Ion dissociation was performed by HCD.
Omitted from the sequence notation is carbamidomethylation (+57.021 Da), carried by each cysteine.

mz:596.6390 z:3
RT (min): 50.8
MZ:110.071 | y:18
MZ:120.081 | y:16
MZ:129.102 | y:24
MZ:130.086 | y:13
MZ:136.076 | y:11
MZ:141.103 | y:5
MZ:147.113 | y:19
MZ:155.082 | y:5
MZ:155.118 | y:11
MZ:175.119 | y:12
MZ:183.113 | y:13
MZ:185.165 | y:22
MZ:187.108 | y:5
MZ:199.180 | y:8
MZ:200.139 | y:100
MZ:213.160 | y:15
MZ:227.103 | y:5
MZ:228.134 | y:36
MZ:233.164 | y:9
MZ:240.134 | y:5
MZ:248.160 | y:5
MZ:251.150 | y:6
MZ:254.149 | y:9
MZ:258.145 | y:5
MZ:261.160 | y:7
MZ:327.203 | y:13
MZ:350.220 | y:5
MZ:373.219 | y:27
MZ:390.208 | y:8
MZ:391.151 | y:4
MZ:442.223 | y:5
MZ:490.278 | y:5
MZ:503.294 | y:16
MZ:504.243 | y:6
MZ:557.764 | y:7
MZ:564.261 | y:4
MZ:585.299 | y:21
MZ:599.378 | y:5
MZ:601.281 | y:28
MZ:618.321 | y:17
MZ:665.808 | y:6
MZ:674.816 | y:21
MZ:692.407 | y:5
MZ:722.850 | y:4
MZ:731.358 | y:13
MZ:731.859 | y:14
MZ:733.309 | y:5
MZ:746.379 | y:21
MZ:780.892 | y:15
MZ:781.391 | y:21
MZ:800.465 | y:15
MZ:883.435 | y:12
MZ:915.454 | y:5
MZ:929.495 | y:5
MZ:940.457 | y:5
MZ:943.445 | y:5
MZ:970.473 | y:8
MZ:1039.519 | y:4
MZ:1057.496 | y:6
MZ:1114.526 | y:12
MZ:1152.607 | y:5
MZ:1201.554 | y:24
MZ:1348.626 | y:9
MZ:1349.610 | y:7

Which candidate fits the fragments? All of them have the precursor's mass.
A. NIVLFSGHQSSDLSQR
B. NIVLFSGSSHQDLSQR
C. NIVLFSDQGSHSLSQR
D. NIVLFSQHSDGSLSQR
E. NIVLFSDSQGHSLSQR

B. The matched b and y ions number 15 for A, 19 for B, 13 for C, 13 for D and 13 for E.

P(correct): 0.99
Marked peaks: immonium H at 110.071 | immonium F at 120.081 | y1 at 175.119 | int(IV-CO) at 185.165 | a2 at 200.139 | int(IV) at 213.160 | b2 at 228.134 | int(LF-CO) at 233.164 | int(LF) at 261.160 | b3 at 327.203 | y3 at 390.208 | y7++ at 442.223 | y4 at 503.294 | y10++ at 557.764 | y11++ at 601.281 | y5 at 618.321 | y12-H2O++ at 665.808 | y12++ at 674.816 | y13-NH3++ at 722.850 | y13++ at 731.358 | y13++ isotope at 731.859 | y6 at 746.379 | y14++ at 780.892 | y14++ isotope at 781.391 | y7 at 883.435 | y8 at 970.473 | y9 at 1057.496 | y10 at 1114.526 | y11 at 1201.554 | y12 at 1348.626